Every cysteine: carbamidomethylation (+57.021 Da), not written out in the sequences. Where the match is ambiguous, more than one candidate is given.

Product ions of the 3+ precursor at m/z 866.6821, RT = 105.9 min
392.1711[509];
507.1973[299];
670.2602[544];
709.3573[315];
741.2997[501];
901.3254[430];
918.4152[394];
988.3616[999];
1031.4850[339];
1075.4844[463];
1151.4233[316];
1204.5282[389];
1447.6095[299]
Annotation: {"y_3+ +GCR": 392.1711, "y_4+ +D": 507.1973, "y_5+ +Y": 670.2602, "y_6+ +A": 741.2997, "y_7+ +C": 901.3254, "y_8+ +S": 988.3616, "y_9+ +Y": 1151.4233, "b_8+": 918.4152, "b_9+ +I": 1031.4850, "b_13+": 1447.6095}
Peptide candidates: {"FLNHEGYGIGDDEYSCAYDGCR": "probable, 90%"}
Elemental formula: C110H152N30O40S2
Monoisotopic mass: 2597.0224 Da
Mass error: +0.8 ppm
Cleavages seen: 9 of 21
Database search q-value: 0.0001
Taxon: Homo sapiens

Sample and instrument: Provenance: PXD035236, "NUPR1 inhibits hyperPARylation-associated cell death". Sample: Homo sapiens. Sample details: strain: MiaPaCa-2; material: cell lysate immunoprecipitate; genotype: Flag-NUPR1 overexpression; treatment: control (complete DMEM); time: 24 h; extract: anti-Flag immunoprecipitation. The peptides result from digestion with trypsin. How were the spectra acquired? On Q Exactive Plus, using HCD.